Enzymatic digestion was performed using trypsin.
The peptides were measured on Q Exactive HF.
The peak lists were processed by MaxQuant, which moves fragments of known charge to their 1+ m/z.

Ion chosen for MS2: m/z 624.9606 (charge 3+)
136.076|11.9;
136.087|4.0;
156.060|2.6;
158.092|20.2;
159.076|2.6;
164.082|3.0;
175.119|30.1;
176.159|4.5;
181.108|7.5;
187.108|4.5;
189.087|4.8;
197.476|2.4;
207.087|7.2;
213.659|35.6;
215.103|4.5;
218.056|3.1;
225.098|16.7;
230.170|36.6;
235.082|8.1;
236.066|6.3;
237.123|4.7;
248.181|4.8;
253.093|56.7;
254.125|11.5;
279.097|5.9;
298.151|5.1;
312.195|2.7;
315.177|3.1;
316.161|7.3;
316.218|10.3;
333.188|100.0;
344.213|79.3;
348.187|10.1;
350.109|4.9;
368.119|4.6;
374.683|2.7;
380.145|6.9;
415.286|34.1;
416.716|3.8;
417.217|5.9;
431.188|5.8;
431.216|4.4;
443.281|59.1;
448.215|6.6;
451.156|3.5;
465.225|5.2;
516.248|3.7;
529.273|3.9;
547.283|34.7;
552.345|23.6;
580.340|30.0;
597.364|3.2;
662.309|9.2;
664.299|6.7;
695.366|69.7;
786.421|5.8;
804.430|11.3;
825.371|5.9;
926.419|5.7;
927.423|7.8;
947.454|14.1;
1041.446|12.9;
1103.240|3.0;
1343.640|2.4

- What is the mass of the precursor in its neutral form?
  Result 1871.860 Da; calc: (m/z − 1.00728) × 3.

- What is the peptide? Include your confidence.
  * [TMT6plex]-NVHDHDTYDVDGTR	99%

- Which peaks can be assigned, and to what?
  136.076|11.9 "Imm-Y";
136.087|4.0 "none";
156.060|2.6 "none";
158.092|20.2 "y1-NH3";
159.076|2.6 "internal-GT";
164.082|3.0 "none";
175.119|30.1 "y1";
176.159|4.5 "none";
181.108|7.5 "none";
187.108|4.5 "internal-DV-CO";
189.087|4.8 "none";
197.476|2.4 "none";
207.087|7.2 "none";
213.659|35.6 "none";
215.103|4.5 "internal-DV";
218.056|3.1 "none";
225.098|16.7 "internal-HD-CO";
230.170|36.6 "whole tag";
235.082|8.1 "none";
236.066|6.3 "none";
237.123|4.7 "none";
248.181|4.8 "none";
253.093|56.7 "internal-HD";
254.125|11.5 "none";
279.097|5.9 "internal-YD";
298.151|5.1 "none";
312.195|2.7 "none";
315.177|3.1 "y3-H2O";
316.161|7.3 "y3-NH3";
316.218|10.3 "a1";
333.188|100.0 "y3";
344.213|79.3 "b1";
348.187|10.1 "b4^2";
350.109|4.9 "none";
368.119|4.6 "internal-DHD";
374.683|2.7 "none";
380.145|6.9 "internal-DTY";
415.286|34.1 "a2";
416.716|3.8 "b5^2";
417.217|5.9 "none";
431.188|5.8 "y4-NH3";
431.216|4.4 "none";
443.281|59.1 "b2";
448.215|6.6 "y4";
451.156|3.5 "none";
465.225|5.2 "b6-H2O^2";
516.248|3.7 "none";
529.273|3.9 "y5-H2O";
547.283|34.7 "y5";
552.345|23.6 "a3";
580.340|30.0 "b3";
597.364|3.2 "none";
662.309|9.2 "y6";
664.299|6.7 "none";
695.366|69.7 "b4";
786.421|5.8 "none";
804.430|11.3 "none";
825.371|5.9 "y7";
926.419|5.7 "y8";
927.423|7.8 "none";
947.454|14.1 "b6";
1041.446|12.9 "y9";
1103.240|3.0 "none";
1343.640|2.4 "none"

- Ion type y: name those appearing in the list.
  y1, y3, y4, y5, y6, y7, y8 and y9.

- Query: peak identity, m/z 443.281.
  The ion at m/z 443.281 is b2, corresponding to the first 2 residues (NV), charge 1+.

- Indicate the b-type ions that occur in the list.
  b1, b2, b3, b4, b5 and b6.

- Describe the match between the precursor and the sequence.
  We calculate m/z 624.9606, so the error is -0.1 ppm.